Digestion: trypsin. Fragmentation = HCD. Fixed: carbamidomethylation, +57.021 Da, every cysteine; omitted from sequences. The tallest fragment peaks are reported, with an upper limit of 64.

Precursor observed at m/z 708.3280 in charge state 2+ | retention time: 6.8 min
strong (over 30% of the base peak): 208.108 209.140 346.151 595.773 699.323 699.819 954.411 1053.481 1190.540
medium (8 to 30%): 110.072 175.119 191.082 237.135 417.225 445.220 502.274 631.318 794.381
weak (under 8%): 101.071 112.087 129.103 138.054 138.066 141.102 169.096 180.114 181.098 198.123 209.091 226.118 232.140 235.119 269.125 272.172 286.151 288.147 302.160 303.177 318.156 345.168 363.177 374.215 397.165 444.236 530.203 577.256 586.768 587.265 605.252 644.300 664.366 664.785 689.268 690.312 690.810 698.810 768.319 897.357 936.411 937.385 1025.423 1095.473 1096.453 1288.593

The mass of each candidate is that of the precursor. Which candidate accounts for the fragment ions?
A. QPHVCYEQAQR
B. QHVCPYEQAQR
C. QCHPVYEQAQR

A fits best.

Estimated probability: 99%
Peak identities:
175.119 → y1
303.177 → y2
374.215 → y3
502.274 → y4
631.318 → y5
794.381 → y6
954.411 → y7
1053.481 → y8
1190.540 → y9
595.773 → y9 2+
644.300 → y10 2+
226.118 → b2
363.177 → b3
286.151 → y2-NH3
937.385 → y7-NH3
586.768 → y9-H2O 2+
587.265 → y9-NH3 2+
208.108 → b2-H2O
209.091 → b2-NH3
345.168 → b3-H2O
346.151 → b3-NH3
444.236 → b4-H2O
445.220 → b4-NH3
605.252 → b5-NH3
768.319 → b6-NH3
897.357 → b7-NH3
1025.423 → b8-NH3
1095.473 → b9-H2O
1096.453 → b9-NH3
101.071 → a1
198.123 → a2
699.323 → precursor-H2O 2+
699.819 → precursor-NH3 2+
209.140 → internal-HV-CO
235.119 → internal-PH
237.135 → internal-HV
397.165 → internal-HVC
110.072 → H immonium
112.087 → R-NH3 immonium